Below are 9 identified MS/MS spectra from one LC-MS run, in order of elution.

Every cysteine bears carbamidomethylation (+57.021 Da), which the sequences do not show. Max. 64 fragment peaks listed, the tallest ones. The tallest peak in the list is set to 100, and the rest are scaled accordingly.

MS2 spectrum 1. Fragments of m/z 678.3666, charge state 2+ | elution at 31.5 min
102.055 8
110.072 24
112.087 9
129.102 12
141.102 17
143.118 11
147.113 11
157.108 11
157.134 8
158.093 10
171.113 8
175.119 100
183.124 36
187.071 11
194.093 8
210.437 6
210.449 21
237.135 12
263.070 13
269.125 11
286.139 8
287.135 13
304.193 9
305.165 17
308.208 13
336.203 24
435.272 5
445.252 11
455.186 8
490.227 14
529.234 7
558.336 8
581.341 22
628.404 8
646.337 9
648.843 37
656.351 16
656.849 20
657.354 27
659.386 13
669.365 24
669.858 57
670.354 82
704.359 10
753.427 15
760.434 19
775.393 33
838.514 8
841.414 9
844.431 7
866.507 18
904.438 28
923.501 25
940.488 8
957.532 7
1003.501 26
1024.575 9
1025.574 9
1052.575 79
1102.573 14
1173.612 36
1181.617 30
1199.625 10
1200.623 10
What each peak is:
  175.119 y1
  490.227 y4
  704.359 y6
  775.393 y7
  904.438 y8
  1003.501 y9
  1102.573 y10
  1173.612 y11
  183.124 b1
  581.341 b5
  753.427 b7
  866.507 b8
  1052.575 b10
  1181.617 b11
  157.108 y1-18
  158.093 y1-17
  287.135 y2-17
  237.135 b2-17
  336.203 b3-17
  435.272 b4-17
  838.514 a8
  1024.575 a10
  669.365 precursor-18^2
  669.858 precursor-17^2
  143.118 AV-28 internal
  171.113 AV internal
  187.071 GE internal
  102.055 imm E
  112.087 imm R-17
  670.354 precursor-17^2 M+1
  1025.574 a10 M+1
Potential peptides: {"[+26.0157]-RAVVEATLGEER": "probable, 90%"}
Modified residues: an acetaldehyde adduct on the N-terminus
Bond coverage: 10 of 11
Neutral mass: 1354.719 Da

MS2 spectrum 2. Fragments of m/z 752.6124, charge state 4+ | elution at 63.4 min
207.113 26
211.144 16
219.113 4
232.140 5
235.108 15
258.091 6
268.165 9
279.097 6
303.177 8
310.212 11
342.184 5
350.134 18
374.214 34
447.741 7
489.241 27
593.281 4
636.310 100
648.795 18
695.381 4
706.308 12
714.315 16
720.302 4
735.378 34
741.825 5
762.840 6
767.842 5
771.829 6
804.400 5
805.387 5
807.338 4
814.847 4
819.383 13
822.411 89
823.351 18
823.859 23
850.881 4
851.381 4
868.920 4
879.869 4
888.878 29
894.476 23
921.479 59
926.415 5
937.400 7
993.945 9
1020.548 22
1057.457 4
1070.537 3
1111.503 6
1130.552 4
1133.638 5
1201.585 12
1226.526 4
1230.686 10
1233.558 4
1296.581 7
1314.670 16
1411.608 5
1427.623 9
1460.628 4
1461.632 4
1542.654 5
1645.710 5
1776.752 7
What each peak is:
  232.140 y2
  303.177 y3
  374.214 y4
  489.241 y5
  636.310 y6
  735.378 y7
  822.411 y8
  921.479 y9
  1020.548 y10
  1133.638 y11
  1230.686 y12
  235.108 b2
  350.134 b3
  720.302 b6
  807.338 b7
  1460.628 b13
  1645.710 b15
  823.351 b15^2
  1776.752 b16
  888.878 b16^2
  937.400 b17^2
  993.945 b18^2
  804.400 y8-18
  805.387 y8-17
  814.847 b15-17^2
  879.869 b16-18^2
  207.113 a2
  211.144 PL internal
  258.091 PC internal
  279.097 YD internal
  310.212 PLV internal
  342.184 MPL internal
  823.859 b15^2 M+1
  1461.632 b13 M+1
Potential peptides: {"AYDPCLSCATHALGQMPLVVSVFDAAGR isolated at M+1": "secure, 99%"}
Modified residues: only the fixed ones
Bond coverage: 17 of 27
Neutral mass: 3006.420 Da (M+1 peak)

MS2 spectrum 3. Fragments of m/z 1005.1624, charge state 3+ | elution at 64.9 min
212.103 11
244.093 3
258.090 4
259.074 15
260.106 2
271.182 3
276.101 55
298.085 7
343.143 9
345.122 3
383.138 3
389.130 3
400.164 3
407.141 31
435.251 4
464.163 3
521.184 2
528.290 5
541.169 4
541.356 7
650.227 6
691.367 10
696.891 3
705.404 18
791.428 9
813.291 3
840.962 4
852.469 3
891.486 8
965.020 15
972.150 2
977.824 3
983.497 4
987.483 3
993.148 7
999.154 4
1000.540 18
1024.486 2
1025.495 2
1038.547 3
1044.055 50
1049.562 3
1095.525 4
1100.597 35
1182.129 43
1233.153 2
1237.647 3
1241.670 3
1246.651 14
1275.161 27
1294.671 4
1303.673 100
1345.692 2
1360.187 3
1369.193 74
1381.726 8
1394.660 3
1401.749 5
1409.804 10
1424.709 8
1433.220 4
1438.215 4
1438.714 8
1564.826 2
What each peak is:
  541.356 y4
  271.182 y4^2
  435.251 y8^2
  528.290 y9^2
  1409.804 y12
  705.404 y12^2
  791.428 y14^2
  840.962 y15^2
  891.486 y16^2
  965.020 y17^2
  1000.540 y18^2
  1044.055 y19^2
  1100.597 y20^2
  1182.129 y21^2
  1246.651 y22^2
  1275.161 y23^2
  1303.673 y24^2
  1369.193 y25^2
  1433.220 y26^2
  276.101 b2
  407.141 b3
  464.163 b4
  521.184 b5
  650.227 b6
  813.291 b7
  852.469 y8-17
  1038.547 y9-17
  696.891 y12-17^2
  1564.826 y14-17
  1237.647 y22-18^2
  1294.671 y24-18^2
  1360.187 y25-18^2
  1424.709 y26-17^2
  212.103 b2-64
  258.090 b2-18
  259.074 b2-17
  343.143 b3-64
  389.130 b3-18
  400.164 b4-64
  983.497 precursor-64^3
  999.154 precursor-17^3
  244.093 DQ internal
  260.106 QM internal
Potential peptides: {"M[+15.9949]QMGGEYLSAFTVGDQLLWGAAEPLRR isolated at M+1": "secure, 99%"}
Modified residues: oxidation on M1
Bond coverage: 17 of 26
Neutral mass: 3012.465 Da (M+1 peak)

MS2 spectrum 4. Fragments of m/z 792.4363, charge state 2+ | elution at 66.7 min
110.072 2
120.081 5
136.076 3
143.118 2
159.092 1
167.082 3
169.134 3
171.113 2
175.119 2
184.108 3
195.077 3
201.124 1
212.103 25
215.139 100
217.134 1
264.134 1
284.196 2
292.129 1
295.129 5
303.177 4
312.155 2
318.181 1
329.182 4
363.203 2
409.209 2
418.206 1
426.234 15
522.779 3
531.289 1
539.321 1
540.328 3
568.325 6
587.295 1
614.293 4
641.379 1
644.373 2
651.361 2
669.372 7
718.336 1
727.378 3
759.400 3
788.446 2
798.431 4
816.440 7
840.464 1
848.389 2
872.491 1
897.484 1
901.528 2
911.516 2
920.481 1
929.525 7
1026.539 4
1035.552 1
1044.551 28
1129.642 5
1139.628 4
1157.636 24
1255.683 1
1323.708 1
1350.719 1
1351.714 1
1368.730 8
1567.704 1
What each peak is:
  215.139 y2
  329.182 y3
  426.234 y4
  539.321 y5
  318.181 b3
  568.325 b5
  669.372 b6
  816.440 b7
  929.525 b8
  1044.551 b9
  522.779 b9^2
  1157.636 b10
  1368.730 b12
  312.155 y3-17
  409.209 y4-17
  651.361 b6-18
  798.431 b7-18
  911.516 b8-18
  1026.539 b9-18
  1139.628 b10-18
  1350.719 b12-18
  1351.714 b12-17
  540.328 a5
  641.379 a6
  788.446 a7
  901.528 a8
  1129.642 a10
  143.118 GL-28 internal
  171.113 GL internal
  184.108 PN-28 internal
  212.103 PN internal
  284.196 GLL internal
  110.072 imm H
  120.081 imm F
Potential peptides: {"FGLLHTFIDIPNPV isolated at M+1": "secure, 99%"}
Modified residues: none
Bond coverage: 9 of 13
Neutral mass: 1582.858 Da (M+1 peak)

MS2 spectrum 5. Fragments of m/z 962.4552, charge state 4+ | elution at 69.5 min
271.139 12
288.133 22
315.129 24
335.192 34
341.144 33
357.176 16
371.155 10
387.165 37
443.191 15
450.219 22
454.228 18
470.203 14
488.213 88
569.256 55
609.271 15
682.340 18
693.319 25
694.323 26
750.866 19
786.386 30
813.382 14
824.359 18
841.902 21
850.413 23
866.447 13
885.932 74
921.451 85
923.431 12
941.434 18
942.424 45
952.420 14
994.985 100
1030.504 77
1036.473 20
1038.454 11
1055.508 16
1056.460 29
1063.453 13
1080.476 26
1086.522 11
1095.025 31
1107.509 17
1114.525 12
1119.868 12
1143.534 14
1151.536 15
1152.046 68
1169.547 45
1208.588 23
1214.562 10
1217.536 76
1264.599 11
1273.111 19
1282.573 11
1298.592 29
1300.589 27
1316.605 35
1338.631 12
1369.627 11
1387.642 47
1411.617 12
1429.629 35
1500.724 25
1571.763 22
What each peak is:
  335.192 y3
  450.219 y4
  693.319 y6
  824.359 y7
  952.420 y8
  1080.476 y9
  1217.536 y10
  609.271 y10^2
  1316.605 y11
  1387.642 y12
  694.323 y12^2
  1500.724 y13
  750.866 y13^2
  1571.763 y14
  786.386 y14^2
  850.413 y15^2
  885.932 y16^2
  921.451 y17^2
  994.985 y18^2
  1030.504 y19^2
  1095.025 y20^2
  1152.046 y21^2
  1208.588 y22^2
  1273.111 y23^2
  1338.631 y24^2
  1119.868 y30^3
  387.165 b3
  488.213 b4
  941.434 b8
  1056.460 b9
  1169.547 b10
  1300.589 b11
  1429.629 b12
  1063.453 y9-17
  1298.592 y11-18
  1369.627 y12-18
  841.902 y15-17^2
  1143.534 y21-17^2
  1264.599 y23-17^2
  470.203 b4-18
  923.431 b8-18
  1038.454 b9-18
  1151.536 b10-18
  1282.573 b11-18
  1411.617 b12-18
  271.139 AAQ internal
  288.133 WT internal
  315.129 NEA internal
  341.144 PQD internal
  357.176 QDL internal
  454.228 PQDL internal
  569.256 PQDLD internal
  682.340 PQDLDL internal
Potential peptides: {"AEWTPQDLDLMEINEAFAAQALAVHQQMGWDTSK isolated at M+2": "secure, 99%"}
Modified residues: none
Bond coverage: 25 of 33
Neutral mass: 3845.792 Da (M+2 peak)

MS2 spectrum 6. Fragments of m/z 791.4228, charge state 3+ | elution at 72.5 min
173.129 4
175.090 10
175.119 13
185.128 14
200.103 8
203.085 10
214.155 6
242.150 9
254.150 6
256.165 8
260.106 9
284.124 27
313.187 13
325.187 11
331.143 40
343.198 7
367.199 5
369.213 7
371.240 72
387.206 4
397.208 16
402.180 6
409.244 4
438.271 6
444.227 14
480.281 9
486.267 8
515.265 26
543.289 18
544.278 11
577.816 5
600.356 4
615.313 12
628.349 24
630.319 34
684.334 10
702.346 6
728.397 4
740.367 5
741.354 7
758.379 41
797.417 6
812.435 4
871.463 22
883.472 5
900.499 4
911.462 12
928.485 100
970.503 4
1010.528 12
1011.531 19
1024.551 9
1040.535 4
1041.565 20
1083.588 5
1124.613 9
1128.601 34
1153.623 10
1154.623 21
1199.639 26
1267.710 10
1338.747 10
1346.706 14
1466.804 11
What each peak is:
  175.119 y1
  371.240 y3
  486.267 y4
  543.289 y5
  630.319 y6
  758.379 y7
  871.463 y8
  928.485 y9
  1041.565 y10
  1128.601 y11
  1199.639 y12
  1346.706 y13
  203.085 b2
  331.143 b3
  444.227 b4
  515.265 b5
  628.349 b6
  911.462 b9
  1024.551 b10
  740.367 y7-18
  741.354 y7-17
  175.090 a2
  600.356 a6
  883.472 a9
  185.128 IA internal
  214.155 QI-28 internal
  242.150 QI internal
  260.106 MQ internal
  284.124 PAD internal
  313.187 QIA internal
  397.208 LPAD internal
  544.278 PADLF internal
  615.313 PADLFA internal
Potential peptides: {"AMQIALPADLFASLGIQSGDPVR isolated at M+2": "secure, 99%"}
Modified residues: none
Bond coverage: 18 of 22
Neutral mass: 2371.247 Da (M+2 peak)

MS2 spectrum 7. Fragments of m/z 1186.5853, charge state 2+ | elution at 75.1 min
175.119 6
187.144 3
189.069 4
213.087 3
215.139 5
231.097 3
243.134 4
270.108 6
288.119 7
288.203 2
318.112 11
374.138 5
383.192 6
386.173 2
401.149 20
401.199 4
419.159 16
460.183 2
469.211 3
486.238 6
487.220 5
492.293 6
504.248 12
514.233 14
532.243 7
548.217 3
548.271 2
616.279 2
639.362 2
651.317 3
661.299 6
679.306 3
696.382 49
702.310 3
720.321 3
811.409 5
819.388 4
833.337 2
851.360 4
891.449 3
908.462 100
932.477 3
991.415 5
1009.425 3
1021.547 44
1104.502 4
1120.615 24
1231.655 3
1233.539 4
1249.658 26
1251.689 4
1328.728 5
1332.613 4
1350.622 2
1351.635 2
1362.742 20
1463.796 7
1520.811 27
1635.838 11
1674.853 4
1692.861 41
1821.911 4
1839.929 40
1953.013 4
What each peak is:
  175.119 y1
  288.203 y2
  492.293 y4
  639.362 y5
  696.382 y6
  811.409 y7
  908.462 y8
  1021.547 y9
  1120.615 y10
  1249.658 y11
  1362.742 y12
  1463.796 y13
  1520.811 y14
  1635.838 y15
  1692.861 y16
  1839.929 y17
  1953.013 y18
  189.069 b2
  318.112 b3
  419.159 b4
  532.243 b5
  679.306 b6
  851.360 b8
  1009.425 b10
  1350.622 b13
  1231.655 y11-18
  1674.853 y16-18
  1821.911 y17-18
  401.149 b4-18
  514.233 b5-18
  661.299 b6-18
  991.415 b10-18
  1104.502 b11-18
  1233.539 b12-18
  1332.613 b13-18
  504.248 a5
  651.317 a6
  187.144 TI-28 internal
  213.087 PD internal
  215.139 TI internal
  231.097 ET internal
  243.134 LE internal
  270.108 PDG internal
  288.119 GET internal
  383.192 LPDG internal
  1351.635 b13 M+1
Potential peptides: {"MGETIFGDGTLEVLPDGFGFLR isolated at M+1": "secure, 99%"}
Modified residues: none
Bond coverage: 19 of 21
Neutral mass: 2371.156 Da (M+1 peak)

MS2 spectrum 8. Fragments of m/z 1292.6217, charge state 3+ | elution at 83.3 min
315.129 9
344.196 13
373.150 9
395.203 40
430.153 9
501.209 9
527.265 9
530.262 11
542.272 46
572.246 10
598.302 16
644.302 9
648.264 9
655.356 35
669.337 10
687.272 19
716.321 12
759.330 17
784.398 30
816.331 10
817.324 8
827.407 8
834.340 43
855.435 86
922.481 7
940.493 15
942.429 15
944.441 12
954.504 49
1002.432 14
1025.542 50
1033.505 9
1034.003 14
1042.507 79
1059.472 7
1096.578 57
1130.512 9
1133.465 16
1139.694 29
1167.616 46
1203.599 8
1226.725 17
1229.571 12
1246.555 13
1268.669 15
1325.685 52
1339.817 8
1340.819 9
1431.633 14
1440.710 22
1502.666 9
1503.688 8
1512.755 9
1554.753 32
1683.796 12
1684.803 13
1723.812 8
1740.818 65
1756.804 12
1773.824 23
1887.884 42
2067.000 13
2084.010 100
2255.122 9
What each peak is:
  395.203 y3
  542.272 y4
  655.356 y5
  784.398 y6
  855.435 y7
  954.504 y8
  1025.542 y9
  1096.578 y10
  1167.616 y11
  1268.669 y12
  1325.685 y13
  1440.710 y14
  1554.753 y15
  1683.796 y16
  1740.818 y17
  1887.884 y18
  944.441 y18^2
  373.150 b3
  501.209 b4
  572.246 b5
  687.272 b6
  834.340 b7
  1002.432 b9
  1133.465 b10
  1246.555 b11
  1431.633 b13
  1502.666 b14
  1773.824 b17
  816.331 b7-18
  1756.804 b17-17
  315.129 DQA internal
  430.153 DQAD internal
  527.265 PAMLN internal
  598.302 PAMLNA internal
  1684.803 y16 M+1
Potential peptides: {"AWDQADFPAMLNAATGLP[+15.9949]VFGENDGTAAAVAELFYGR isolated at M+3": "probable, 95%"}
Modified residues: oxidation on P18
Bond coverage: 27 of 36
Neutral mass: 3874.843 Da (M+3 peak)

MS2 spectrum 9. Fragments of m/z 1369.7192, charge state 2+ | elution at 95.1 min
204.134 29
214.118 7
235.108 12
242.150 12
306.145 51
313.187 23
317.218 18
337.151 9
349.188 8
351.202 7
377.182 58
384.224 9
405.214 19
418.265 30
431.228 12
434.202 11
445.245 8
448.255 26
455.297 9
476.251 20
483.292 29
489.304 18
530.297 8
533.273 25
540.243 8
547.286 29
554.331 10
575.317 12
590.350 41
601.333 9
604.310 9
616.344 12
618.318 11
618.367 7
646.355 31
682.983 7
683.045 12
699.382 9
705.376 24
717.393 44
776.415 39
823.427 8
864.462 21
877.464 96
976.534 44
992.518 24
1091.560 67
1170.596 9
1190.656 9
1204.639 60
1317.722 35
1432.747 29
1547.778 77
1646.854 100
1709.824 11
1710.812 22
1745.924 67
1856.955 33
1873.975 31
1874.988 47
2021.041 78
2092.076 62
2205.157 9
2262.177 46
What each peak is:
  204.134 y2
  317.218 y3
  418.265 y4
  489.304 y5
  590.350 y6
  705.376 y7
  776.415 y8
  877.464 y9
  976.534 y10
  1091.560 y11
  1204.639 y12
  1317.722 y13
  1432.747 y14
  1547.778 y15
  1745.924 y17
  1873.975 y18
  2021.041 y19
  2092.076 y20
  2205.157 y21
  2262.177 y22
  235.108 b2
  306.145 b3
  377.182 b4
  476.251 b5
  533.273 b6
  646.355 b7
  717.393 b8
  864.462 b9
  992.518 b10
  1190.656 b12
  1856.955 y18-17
  699.382 b8-18
  349.188 a4
  448.255 a5
  214.118 AAA internal
  242.150 AAV internal
  313.187 AAAV internal
  1874.988 y18 M+1
Potential peptides: {"YAAAVGLAFQVVDDILDVTADTATLGK isolated at M+1": "secure, 99%"}
Modified residues: none
Bond coverage: 23 of 26
Neutral mass: 2737.424 Da (M+1 peak)

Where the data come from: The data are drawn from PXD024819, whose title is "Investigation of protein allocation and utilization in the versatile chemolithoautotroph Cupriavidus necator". The material is from Cupriavidus necator H16. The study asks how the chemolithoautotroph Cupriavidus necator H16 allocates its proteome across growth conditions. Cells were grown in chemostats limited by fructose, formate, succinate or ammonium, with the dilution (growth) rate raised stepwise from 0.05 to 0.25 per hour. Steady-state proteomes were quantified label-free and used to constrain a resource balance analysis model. Experimental condition: strain: H16 (DSM 428); genome: GCA_000009285.2; material: whole cells; setting: chemostat steady state; medium: minimal medium, ammonium limitation (fructose carbon source); dilution rate: 0.20 per hour. Enzyme: trypsin. MS2 spectra: HCD, acquired on Q Exactive HF.